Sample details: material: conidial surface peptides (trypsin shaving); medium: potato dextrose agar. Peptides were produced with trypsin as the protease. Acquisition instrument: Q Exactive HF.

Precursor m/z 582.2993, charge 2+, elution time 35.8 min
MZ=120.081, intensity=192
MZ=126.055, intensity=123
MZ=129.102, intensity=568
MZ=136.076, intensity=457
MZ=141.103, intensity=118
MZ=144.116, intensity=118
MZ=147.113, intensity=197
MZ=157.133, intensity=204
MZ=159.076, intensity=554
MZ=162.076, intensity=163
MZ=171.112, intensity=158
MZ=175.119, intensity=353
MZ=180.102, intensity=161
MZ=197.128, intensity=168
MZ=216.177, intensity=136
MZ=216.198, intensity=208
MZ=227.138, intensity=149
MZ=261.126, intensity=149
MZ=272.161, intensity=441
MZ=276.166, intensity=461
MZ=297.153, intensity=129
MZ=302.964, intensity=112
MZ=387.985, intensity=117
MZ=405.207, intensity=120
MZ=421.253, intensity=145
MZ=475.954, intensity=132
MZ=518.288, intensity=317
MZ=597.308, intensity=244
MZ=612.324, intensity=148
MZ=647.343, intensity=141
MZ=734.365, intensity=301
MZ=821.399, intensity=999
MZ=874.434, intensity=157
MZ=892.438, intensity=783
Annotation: 159.076 [b2] | 171.112 [int GL] | 175.119 [y1] | 272.161 [b3] | 276.166 [y2] | 405.207 [y3] | 518.288 [y4] | 647.343 [y5] | 734.365 [y6] | 821.399 [y7] | 874.434 [y8-H2O] | 892.438 [y8]
Possible identities:
- TGLASSEIETR - secure
Monoisotopic mass: 1162.5830 Da
Intensity explained: 54%
Bonds covered: 9 of 10
Order not shown by the fragments: T1-G2